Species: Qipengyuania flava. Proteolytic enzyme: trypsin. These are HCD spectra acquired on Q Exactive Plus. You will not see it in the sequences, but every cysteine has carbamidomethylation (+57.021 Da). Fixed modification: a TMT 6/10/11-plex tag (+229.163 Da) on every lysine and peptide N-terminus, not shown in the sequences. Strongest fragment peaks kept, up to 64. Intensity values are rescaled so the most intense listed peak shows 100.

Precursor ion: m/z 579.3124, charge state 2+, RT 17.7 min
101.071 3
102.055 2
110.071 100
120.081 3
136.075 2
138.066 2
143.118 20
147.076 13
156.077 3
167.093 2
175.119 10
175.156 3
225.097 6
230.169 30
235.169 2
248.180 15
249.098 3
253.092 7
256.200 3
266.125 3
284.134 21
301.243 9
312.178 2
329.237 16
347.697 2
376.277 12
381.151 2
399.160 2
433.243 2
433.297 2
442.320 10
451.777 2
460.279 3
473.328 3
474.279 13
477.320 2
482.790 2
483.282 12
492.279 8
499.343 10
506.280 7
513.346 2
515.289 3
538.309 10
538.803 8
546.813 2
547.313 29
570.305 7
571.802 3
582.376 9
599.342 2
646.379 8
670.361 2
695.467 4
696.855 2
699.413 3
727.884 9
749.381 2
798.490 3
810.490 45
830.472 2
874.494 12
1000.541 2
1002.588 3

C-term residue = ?
Glutamine (Q)

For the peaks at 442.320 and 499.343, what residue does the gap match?
The difference is 57.023, which corresponds to glycine (G), residue mass 57.021.

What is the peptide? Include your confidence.
VLGM[Oxidation]LDHQ [confident]

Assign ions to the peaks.
Imm-Q = 101.071 | Imm-H = 110.071 | y1 = 147.076 | tag ion = 230.169 | y2-H2O = 266.125 | y2 = 284.134 | a1 = 301.243 | b1 = 329.237 | y3-H2O = 381.151 | y3 = 399.160 | b2 = 442.320 | b3 = 499.343 | b7²⁺ = 506.280 | precursor-CH4SO²⁺ = 547.313 | precursor-H2O²⁺ = 570.305 | b4-CH4SO = 582.376 | b4 = 646.379 | b5-CH4SO = 695.467 | b6-CH4SO = 810.490 | b6 = 874.494

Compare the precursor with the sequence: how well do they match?
Using the theoretical m/z of 579.3129, one obtains an error of -0.9 ppm.

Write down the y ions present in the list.
y1, y2 and y3.